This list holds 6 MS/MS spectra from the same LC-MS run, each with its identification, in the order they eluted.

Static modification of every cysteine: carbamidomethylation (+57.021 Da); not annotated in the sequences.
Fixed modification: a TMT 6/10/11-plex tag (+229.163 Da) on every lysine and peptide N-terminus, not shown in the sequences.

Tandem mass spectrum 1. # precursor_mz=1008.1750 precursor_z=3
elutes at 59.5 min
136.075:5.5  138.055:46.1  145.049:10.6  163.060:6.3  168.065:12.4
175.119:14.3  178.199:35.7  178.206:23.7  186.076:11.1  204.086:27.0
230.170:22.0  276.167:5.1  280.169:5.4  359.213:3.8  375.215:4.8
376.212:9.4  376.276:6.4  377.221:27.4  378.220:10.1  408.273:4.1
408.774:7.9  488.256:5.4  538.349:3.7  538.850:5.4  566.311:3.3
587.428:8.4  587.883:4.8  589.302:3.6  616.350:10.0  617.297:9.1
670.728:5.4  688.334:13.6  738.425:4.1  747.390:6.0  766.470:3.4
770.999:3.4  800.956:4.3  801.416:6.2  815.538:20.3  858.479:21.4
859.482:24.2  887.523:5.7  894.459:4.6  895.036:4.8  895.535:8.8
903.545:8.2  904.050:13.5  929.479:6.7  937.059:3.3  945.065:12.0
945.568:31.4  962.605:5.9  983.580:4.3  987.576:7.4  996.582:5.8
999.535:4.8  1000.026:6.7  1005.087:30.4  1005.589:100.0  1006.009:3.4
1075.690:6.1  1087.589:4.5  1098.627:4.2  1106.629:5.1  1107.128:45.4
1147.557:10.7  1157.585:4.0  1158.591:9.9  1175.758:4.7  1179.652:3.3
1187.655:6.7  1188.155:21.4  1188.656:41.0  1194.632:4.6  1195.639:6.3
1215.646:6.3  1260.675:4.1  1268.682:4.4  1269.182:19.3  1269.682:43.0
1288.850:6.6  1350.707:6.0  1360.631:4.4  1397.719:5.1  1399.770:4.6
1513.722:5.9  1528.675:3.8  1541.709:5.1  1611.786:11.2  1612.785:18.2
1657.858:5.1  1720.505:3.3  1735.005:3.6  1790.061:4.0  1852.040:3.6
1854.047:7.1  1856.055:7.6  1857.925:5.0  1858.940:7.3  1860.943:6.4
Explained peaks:
- y1 +R, 175.12
- y2 +T, 276.17
- b1 +K, 587.43
- b3 +LD, 815.54
- b3²⁺, 408.27
- b4 +F, 962.61
- b5 +I, 1075.69
- b5²⁺, 538.35
- b6²⁺ +V, 587.88
- oxonium HexNAc fragment, 138.06
- oxonium HexNAc-2H2O, 168.07
- oxonium HexNAc-H2O, 186.08
- oxonium HexNAc, 204.09
- Y0²⁺, 903.55
- Y1²⁺, 1005.09
- Y2²⁺, 1106.63
- Y3²⁺, 1187.66
- Y4²⁺, 1268.68
- intact tag, 230.17
- Y0²⁺+i, 904.05
Candidate sequences: {"KLDFIVLN[+1216.4229]ETR": "90%"}
Precursor mass error: -0.4 ppm | Measured neutral mass: 3021.503 Da

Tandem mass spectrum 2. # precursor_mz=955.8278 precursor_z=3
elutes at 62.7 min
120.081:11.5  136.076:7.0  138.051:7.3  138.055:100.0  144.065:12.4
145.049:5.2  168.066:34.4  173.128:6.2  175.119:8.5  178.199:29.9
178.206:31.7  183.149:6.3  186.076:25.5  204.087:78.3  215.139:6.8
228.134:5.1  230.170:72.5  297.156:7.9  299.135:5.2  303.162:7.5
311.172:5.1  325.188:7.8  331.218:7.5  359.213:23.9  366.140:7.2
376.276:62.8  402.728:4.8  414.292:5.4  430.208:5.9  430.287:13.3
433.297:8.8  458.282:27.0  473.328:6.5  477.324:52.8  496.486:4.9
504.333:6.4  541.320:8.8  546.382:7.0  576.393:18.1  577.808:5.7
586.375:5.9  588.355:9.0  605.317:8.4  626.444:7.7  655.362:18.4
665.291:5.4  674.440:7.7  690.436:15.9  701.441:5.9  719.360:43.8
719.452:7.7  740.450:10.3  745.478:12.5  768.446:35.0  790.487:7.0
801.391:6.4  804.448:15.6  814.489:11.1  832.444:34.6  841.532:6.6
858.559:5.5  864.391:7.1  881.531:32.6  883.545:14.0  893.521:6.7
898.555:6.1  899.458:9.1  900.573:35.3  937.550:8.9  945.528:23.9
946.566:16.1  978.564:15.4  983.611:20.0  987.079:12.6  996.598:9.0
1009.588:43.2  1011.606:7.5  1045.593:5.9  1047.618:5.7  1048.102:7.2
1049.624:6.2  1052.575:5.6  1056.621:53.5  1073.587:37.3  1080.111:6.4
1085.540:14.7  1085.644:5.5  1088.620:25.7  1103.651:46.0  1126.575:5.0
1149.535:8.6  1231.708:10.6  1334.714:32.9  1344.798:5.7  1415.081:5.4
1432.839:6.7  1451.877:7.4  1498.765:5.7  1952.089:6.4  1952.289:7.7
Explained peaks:
- y1 +K, 376.28
- y2 +T, 477.32
- y3 +V, 576.39
- y4 +N, 690.44
- y6 +PL, 900.57
- b1 +E, 359.21
- b2 +V, 458.28
- b3 +M[+15.9949], 605.32
- b4 +N, 719.36
- b5 +L, 832.44
- b6 +L, 945.53
- b7 +Q, 1073.59
- y6-NH3, 883.55
- y7-NH3, 1011.61
- y11-CH4SO, 1451.88
- b3-CH4SO, 541.32
- b4-CH4SO, 655.36
- b5-CH4SO, 768.45
- b6-CH4SO, 881.53
- b7-CH4SO, 1009.59
- b11-CH4SO, 1432.84
- a1, 331.22
- a2, 430.29
- a5, 804.45
- a7, 1045.59
- oxonium HexNAc fragment, 138.06
- oxonium HexNAc fragment, 144.07
- oxonium HexNAc-2H2O, 168.07
- oxonium HexNAc-H2O, 186.08
- oxonium HexNAc, 204.09
- oxonium HexHexNAc, 366.14
- Y0²⁺, 987.08
- Y1²⁺, 1088.62
- internal-NL, 228.13
- internal-PLN, 325.19
- intact tag, 230.17
Candidate sequences: {"EVM[+15.9949]NLLQPLN[+892.3172]VTK": "90%"}
Precursor mass error: +0.4 ppm | Measured neutral mass: 2864.462 Da

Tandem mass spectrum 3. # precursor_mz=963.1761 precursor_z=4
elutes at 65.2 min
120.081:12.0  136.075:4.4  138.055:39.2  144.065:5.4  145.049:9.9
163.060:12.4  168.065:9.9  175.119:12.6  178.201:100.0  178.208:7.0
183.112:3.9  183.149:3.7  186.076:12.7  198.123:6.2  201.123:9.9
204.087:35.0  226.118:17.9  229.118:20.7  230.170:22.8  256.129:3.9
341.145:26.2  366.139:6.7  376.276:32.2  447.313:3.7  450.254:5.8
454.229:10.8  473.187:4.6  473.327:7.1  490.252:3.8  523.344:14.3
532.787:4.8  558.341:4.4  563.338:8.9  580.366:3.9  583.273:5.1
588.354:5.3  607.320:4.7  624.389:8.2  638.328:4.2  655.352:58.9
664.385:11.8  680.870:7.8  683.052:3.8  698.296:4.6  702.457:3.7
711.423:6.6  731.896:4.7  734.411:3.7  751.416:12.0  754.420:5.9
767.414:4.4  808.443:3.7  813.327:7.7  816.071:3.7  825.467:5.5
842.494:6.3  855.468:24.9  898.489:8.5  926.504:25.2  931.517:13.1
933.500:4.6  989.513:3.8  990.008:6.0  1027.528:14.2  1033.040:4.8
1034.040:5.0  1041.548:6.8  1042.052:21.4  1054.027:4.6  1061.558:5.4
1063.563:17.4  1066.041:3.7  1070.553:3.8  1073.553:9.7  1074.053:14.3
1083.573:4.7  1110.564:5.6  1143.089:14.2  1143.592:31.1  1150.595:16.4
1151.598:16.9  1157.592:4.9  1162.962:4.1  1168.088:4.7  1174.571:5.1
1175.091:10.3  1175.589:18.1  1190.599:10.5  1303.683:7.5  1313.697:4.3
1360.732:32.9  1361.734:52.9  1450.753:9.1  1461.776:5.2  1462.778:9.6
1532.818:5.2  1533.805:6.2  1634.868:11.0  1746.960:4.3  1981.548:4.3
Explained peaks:
- y1 +K, 376.28
- y2 +F, 523.34
- y3 +T, 624.39
- y4 +S, 711.42
- y5 +N, 825.47
- b2 +GY, 450.25
- b3 +L, 563.34
- b4 +T, 664.39
- b5 +S, 751.42
- b6 +F, 898.49
- b7 +E, 1027.53
- b8 +M[+15.9949], 1174.57
- y5-NH3, 808.44
- b8-CH4SO, 1110.56
- oxonium HexNAc fragment, 138.06
- oxonium HexNAc fragment, 144.07
- oxonium HexNAc-2H2O, 168.07
- oxonium HexNAc-H2O, 186.08
- oxonium HexNAc, 204.09
- oxonium HexHexNAc, 366.14
- Y0²⁺, 1073.55
- Y1²⁺, 1175.09
- immonium F, 120.08
- immonium Y, 136.08
- intact tag, 230.17
- Y0²⁺+i, 1074.05
- Y1²⁺+i, 1175.59
Candidate sequences: {"GYLTSFEM[+15.9949]FN[+1702.5813]STFK isolated at M+1": "90%"}
Measured neutral mass: 3848.675 Da (M+1 peak)

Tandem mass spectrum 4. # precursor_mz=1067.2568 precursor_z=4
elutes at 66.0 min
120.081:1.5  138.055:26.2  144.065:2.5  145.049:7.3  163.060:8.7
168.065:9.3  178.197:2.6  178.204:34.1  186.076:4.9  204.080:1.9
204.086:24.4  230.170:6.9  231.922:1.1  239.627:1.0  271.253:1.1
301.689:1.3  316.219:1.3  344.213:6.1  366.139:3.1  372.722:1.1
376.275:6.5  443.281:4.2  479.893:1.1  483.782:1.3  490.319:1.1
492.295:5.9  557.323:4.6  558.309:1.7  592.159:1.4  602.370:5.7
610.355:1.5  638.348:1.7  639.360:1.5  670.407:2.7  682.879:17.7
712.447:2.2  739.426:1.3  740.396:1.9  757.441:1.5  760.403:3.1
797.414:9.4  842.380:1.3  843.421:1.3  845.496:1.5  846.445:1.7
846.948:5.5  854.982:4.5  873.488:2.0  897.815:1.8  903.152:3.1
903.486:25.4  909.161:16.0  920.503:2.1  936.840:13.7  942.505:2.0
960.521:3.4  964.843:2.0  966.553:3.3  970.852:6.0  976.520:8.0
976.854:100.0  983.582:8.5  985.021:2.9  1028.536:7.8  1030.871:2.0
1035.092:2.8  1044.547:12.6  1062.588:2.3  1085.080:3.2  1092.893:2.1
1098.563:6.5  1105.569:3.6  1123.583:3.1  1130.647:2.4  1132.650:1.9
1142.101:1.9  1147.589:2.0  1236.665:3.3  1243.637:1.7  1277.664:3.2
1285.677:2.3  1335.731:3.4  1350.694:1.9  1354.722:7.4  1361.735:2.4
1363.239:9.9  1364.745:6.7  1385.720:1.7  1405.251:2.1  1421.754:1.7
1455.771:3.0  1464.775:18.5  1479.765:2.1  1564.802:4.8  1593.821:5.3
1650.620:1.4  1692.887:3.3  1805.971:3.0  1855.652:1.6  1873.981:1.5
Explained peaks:
- y1 +K, 376.28
- y3 +PE, 602.37
- y3²⁺, 301.69
- y6 +PQR, 983.58
- y6²⁺, 492.30
- y7 +F, 1130.65
- y8²⁺ +F, 639.36
- y9 +S, 1364.75
- y9²⁺, 682.88
- y10 +D, 1479.77
- y10²⁺, 740.40
- y11 +N, 1593.82
- y11²⁺, 797.41
- y12 +V, 1692.89
- y12²⁺, 846.95
- y13 +I, 1805.97
- y13²⁺, 903.49
- y14²⁺ +Y, 985.02
- y15²⁺ +S, 1028.54
- y16²⁺ +I, 1085.08
- y17²⁺ +N, 1142.10
- b1 +N, 344.21
- b2 +V, 443.28
- b3 +N, 557.32
- b4 +I, 670.41
- b5 +S, 757.44
- b6 +Y, 920.50
- b8 +IV, 1132.65
- b10 +ND, 1361.74
- y6-NH3, 966.55
- y6-NH3²⁺, 483.78
- b5-H2O, 739.43
- a1, 316.22
- oxonium HexNAc fragment, 138.06
- oxonium HexNAc fragment, 144.07
- oxonium HexNAc-2H2O, 168.07
- oxonium HexNAc-H2O, 186.08
- oxonium HexNAc, 204.09
- oxonium HexHexNAc, 366.14
- Y0³⁺, 909.16
- Y1³⁺, 976.85
- Y2³⁺, 1044.55
- Y3³⁺, 1098.56
- Y0²⁺, 1363.24
- Y1²⁺, 1464.78
- immonium F, 120.08
- intact tag, 230.17
Candidate sequences: {"NVNISYIVNDSFFPQRPEK and an N-glycan of composition HexNAc2Hex7 (+1540.529 Da), position not fixed by the fragments": "90%"}
Measured neutral mass: 4264.998 Da

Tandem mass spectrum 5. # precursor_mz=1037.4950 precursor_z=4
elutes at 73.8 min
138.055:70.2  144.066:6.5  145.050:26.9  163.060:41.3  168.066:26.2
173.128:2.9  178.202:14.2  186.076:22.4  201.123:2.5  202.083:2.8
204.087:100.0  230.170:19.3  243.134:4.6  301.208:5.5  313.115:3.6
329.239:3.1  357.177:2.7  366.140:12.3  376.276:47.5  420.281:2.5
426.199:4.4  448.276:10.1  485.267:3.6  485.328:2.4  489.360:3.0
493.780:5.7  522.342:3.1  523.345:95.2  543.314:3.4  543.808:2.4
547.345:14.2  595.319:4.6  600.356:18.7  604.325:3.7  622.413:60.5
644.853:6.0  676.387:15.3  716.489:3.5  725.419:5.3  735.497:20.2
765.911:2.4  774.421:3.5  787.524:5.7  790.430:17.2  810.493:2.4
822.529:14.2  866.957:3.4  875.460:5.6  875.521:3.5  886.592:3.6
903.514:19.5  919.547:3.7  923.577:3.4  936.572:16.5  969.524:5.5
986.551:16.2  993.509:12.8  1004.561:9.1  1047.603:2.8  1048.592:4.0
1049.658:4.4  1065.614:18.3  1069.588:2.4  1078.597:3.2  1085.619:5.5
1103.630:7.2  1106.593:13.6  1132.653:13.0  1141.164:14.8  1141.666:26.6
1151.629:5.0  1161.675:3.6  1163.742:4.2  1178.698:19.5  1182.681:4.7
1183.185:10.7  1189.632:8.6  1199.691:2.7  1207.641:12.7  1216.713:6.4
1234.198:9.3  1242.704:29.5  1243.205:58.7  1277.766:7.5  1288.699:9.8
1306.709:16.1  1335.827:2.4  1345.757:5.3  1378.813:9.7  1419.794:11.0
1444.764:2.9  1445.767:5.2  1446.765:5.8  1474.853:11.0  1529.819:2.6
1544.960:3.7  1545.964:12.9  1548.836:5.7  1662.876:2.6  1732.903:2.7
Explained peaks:
- y1 +K, 376.28
- y2 +F, 523.35
- y3 +V, 622.41
- y4 +L, 735.50
- y5 +S, 822.53
- y6 +N, 936.57
- y7 +E, 1065.61
- y8 +L, 1178.70
- y9 +V, 1277.77
- y10 +T, 1378.81
- b1 +A, 301.21
- b2 +F, 448.28
- b3 +V, 547.35
- b4 +E, 676.39
- b5 +N, 790.43
- b6 +I, 903.51
- b7 +T, 1004.56
- b8 +V, 1103.63
- b9 +L, 1216.71
- b10 +E, 1345.76
- y6-NH3, 919.55
- y7-H2O, 1047.60
- y7-NH3, 1048.59
- y8-NH3, 1161.68
- b7-H2O, 986.55
- b8-H2O, 1085.62
- b9-NH3, 1199.69
- b12-NH3, 1529.82
- a2, 420.28
- a6, 875.52
- oxonium HexNAc fragment, 138.06
- oxonium HexNAc fragment, 144.07
- oxonium HexNAc-2H2O, 168.07
- oxonium HexNAc-H2O, 186.08
- oxonium HexNAc, 204.09
- oxonium HexHexNAc, 366.14
- Y0²⁺, 1141.16
- Y1²⁺, 1242.70
- internal-TV-CO, 173.13
- internal-TV, 201.12
- internal-NS, 202.08
- internal-LE, 243.13
- internal-ENI, 357.18
- intact tag, 230.17
- Y0²⁺+i, 1141.67
- Y1²⁺+i, 1243.21
Candidate sequences: {"AFVEN[+1864.6342]ITVLENSLVFK isolated at M+1": "90%"}
Measured neutral mass: 4145.951 Da (M+1 peak)

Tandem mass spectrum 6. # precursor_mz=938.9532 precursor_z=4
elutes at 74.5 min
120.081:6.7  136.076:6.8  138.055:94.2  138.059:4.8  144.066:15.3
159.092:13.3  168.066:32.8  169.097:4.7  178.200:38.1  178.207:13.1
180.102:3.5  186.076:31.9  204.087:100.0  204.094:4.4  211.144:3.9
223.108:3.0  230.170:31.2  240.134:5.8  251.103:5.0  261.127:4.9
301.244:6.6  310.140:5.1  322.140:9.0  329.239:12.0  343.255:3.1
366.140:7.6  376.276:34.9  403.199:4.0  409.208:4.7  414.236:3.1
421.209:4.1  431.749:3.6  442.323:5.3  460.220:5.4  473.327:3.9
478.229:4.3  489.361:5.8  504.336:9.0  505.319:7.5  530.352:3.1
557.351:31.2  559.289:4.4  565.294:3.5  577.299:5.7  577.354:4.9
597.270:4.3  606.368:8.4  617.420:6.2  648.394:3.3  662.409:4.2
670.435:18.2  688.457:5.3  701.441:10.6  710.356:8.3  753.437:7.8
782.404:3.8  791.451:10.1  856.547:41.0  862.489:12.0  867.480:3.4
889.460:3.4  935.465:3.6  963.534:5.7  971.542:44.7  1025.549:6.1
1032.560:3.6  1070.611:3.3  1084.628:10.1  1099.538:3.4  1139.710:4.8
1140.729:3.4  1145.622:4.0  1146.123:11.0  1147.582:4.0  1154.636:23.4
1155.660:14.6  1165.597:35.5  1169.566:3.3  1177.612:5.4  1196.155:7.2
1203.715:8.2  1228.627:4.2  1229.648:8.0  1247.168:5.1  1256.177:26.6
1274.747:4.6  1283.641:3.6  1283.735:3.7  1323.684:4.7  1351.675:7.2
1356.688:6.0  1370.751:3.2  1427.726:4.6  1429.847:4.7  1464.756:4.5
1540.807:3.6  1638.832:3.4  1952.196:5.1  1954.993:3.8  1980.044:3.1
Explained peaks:
- y1 +K, 376.28
- y2 +E, 505.32
- y3 +T, 606.37
- y4 +F, 753.44
- y5 +N, 867.48
- y7 +SA, 1025.55
- y12, 1638.83
- y15 +IDL, 1980.04
- b1 +V, 329.24
- b2 +I, 442.32
- b3 +D, 557.35
- b4 +L, 670.44
- b6 +WD, 971.54
- b7 +L, 1084.63
- b8 +A, 1155.66
- b10 +QS, 1370.75
- a1, 301.24
- oxonium HexNAc fragment, 138.06
- oxonium HexNAc fragment, 144.07
- oxonium HexNAc-2H2O, 168.07
- oxonium HexNAc-H2O, 186.08
- oxonium HexNAc, 204.09
- oxonium HexHexNAc, 366.14
- Y0²⁺, 1154.64
- Y1²⁺, 1256.18
- immonium F, 120.08
- immonium W, 159.09
- intact tag, 230.17
Candidate sequences: {"VIDLWDLAQSANFTEK, glycosylated (about 1445 Da of glycan, composition uncertain)": "90%"}
Measured neutral mass: 3751.784 Da

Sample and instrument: The biological source of the sample is Mus musculus. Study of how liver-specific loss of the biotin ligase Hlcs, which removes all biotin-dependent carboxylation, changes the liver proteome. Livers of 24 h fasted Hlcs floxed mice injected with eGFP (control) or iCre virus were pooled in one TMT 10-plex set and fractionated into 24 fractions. For digestion, trypsin was used. Mass spectrometer Orbitrap Fusion Lumos, fragmentation HCD.